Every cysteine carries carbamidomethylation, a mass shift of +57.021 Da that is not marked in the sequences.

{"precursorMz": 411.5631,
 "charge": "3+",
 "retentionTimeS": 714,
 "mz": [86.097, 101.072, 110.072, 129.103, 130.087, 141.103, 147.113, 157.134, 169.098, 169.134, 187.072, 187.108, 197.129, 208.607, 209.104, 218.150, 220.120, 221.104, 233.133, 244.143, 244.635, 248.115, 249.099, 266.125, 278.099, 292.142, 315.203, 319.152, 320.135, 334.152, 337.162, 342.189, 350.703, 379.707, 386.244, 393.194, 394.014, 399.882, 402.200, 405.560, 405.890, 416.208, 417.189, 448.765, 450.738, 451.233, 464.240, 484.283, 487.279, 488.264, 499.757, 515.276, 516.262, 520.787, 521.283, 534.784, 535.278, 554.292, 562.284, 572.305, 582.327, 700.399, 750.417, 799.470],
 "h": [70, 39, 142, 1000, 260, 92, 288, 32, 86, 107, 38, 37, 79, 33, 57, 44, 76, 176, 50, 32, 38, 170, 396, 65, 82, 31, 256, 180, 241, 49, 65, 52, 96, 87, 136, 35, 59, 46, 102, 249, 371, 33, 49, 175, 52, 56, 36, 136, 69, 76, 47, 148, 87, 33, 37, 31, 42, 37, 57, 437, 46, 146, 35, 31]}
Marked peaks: y1 +K 147.113, y2 +A 218.150, y3 +P 315.203, y4 +A 386.244, y6 +GE 572.305, y7 +K 700.399, y7(2+) 350.703, y8 +V 799.470, y9(2+) +P 448.765, y10(2+) +A 484.283, b2 +QH 266.125, b3 +A 337.162, y1-18 129.103, y1-17 130.087, y6-18 554.292, y7-17(2+) 342.189, b2-18 248.115, b2-17 249.099, b3-18 319.152, b3-17 320.135, b4-18 416.208, b4-17 417.189, b4-18(2+) 208.607, b5-17 516.262, b9-18(2+) 450.738, b9-17(2+) 451.233, b10-17(2+) 499.757, b11-18(2+) 534.784, b11-17(2+) 535.278, a1 101.072, precursor-18(3+) 405.560, precursor-17(3+) 405.890, internal-AP-28 141.103, internal-AP 169.098, internal-PV-28 169.134, internal-GE 187.072, internal-PV 197.129, internal-HA 209.104, internal-PVKGEA 582.327, H immonium 110.072
Peptide candidates:
  QHAPVKGEAPAK | firm
Modified residues: none
Formula: C54H89N17O16
Calculated mass: 1231.6673 Da
Error: +0.1 ppm
Bond coverage: 9 of 11
Species: Mus musculus
Order not shown by the fragments: Q1-H2, G7-E8

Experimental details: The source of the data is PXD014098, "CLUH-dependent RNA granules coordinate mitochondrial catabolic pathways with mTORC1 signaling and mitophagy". The sample was sourced from Mus musculus. Recorded for this sample: material: primary hepatocytes; genotype: liver-specific Cluh knockout. The digestion used trypsin. Spectra were acquired by HCD fragmentation; the instrument was Q Exactive.